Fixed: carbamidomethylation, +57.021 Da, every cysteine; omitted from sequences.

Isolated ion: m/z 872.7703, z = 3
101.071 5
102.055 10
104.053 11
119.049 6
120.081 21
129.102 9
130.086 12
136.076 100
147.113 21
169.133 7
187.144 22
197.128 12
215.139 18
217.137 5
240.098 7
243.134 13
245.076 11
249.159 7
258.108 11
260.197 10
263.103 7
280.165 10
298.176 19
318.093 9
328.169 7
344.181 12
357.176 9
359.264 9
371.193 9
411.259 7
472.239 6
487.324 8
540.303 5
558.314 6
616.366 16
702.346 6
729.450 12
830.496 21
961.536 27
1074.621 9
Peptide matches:
#1 LTTIELSDDFDEYIMTIEQVIK, 0.99
Modifications: none
Elemental formula: C117H186N24O41S
Theoretical neutral mass: 2615.2928 Da
Matched intensity: 91%
Backbone bonds with an ion: 11 of 21
Taxon: Rattus norvegicus
Neutral mass: 2615.289 Da
Order taken from the database: L1-T2, T3-E5, L6-Y13
Ions assigned:
101.071 5 immonium Q
102.055 10 immonium E
104.053 11 immonium M
119.049 6 unassigned
120.081 21 immonium F
129.102 9 y1-H2O
130.086 12 y1-NH3
136.076 100 immonium Y
147.113 21 y1
169.133 7 unassigned
187.144 22 a2
197.128 12 b2-H2O
215.139 18 b2
217.137 5 unassigned
240.098 7 int EQ-H2O
243.134 13 int IE
245.076 11 int DE
249.159 7 unassigned
258.108 11 int EQ
260.197 10 y2
263.103 7 int DF
280.165 10 unassigned
298.176 19 b3-H2O
318.093 9 int SDD
328.169 7 unassigned
344.181 12 int TIE
357.176 9 int EQV
359.264 9 y3
371.193 9 int IEQ
411.259 7 b4-H2O
472.239 6 int TIEQ
487.324 8 y4
540.303 5 b5-H2O
558.314 6 b5
616.366 16 y5
702.346 6 unassigned
729.450 12 y6
830.496 21 y7
961.536 27 y8
1074.621 9 y9

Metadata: Sample species: Rattus norvegicus. Sample details: method: nanoLC-MS/MS, data-dependent acquisition, label-free. Protease for the digest: trypsin.